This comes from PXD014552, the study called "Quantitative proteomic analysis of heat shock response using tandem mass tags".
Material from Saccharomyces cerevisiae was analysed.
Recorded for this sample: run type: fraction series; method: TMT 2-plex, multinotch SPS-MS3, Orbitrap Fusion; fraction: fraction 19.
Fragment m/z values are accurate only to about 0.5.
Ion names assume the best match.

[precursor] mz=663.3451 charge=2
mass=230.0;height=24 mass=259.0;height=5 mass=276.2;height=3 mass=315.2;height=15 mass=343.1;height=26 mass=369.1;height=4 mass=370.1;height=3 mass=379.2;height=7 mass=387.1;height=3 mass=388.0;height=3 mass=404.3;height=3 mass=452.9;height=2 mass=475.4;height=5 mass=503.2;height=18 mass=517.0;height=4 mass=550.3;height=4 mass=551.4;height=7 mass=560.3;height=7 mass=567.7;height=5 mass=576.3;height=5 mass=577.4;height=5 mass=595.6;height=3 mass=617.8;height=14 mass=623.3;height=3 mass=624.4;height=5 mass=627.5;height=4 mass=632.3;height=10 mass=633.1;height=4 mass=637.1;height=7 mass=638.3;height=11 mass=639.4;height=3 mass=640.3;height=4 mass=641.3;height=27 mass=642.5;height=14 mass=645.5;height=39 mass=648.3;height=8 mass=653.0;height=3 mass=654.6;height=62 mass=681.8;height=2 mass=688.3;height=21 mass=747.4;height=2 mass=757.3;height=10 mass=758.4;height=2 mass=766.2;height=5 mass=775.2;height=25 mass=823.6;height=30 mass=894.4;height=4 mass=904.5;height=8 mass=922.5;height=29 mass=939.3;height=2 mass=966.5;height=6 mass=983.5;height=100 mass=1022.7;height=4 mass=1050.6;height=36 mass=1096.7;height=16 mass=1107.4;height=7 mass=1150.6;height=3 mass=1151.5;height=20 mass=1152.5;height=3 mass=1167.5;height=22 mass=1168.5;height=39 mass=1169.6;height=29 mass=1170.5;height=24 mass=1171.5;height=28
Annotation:
  276.2 y2 +TR
  404.3 y3 +Q
  551.4 y4 +F
  638.3 y5 +S
  766.2 y6 +Q
  823.6 y7 +G
  983.5 y8 +C[+57.0215]
  343.1 b1 +[+229.1629]-I
  503.2 b2 +C[+57.0215]
  560.3 b3 +G
  688.3 b4 +Q
  775.2 b5 +S
  922.5 b6 +F
  1050.6 b7 +Q
  1151.5 b8 +T
  387.1 y3-NH3
  966.5 y8-NH3
  757.3 b5-H2O
  904.5 b6-H2O
  315.2 a1
  475.4 a2
  747.4 a5
  894.4 a6
  654.6 parent-H2O 2+
  639.4 y5 M+1
  1152.5 b8 M+1
Possible peptides:
1. [+229.1629]-IC[+57.0215]GQSFQTR, 99%
PTMs: a TMT 6/10/11-plex tag on the N-terminus and carbamidomethylation on C2
Monoisotopic mass: 1324.6761 Da
Error: -0.3 ppm
Neutral mass: 1324.676 Da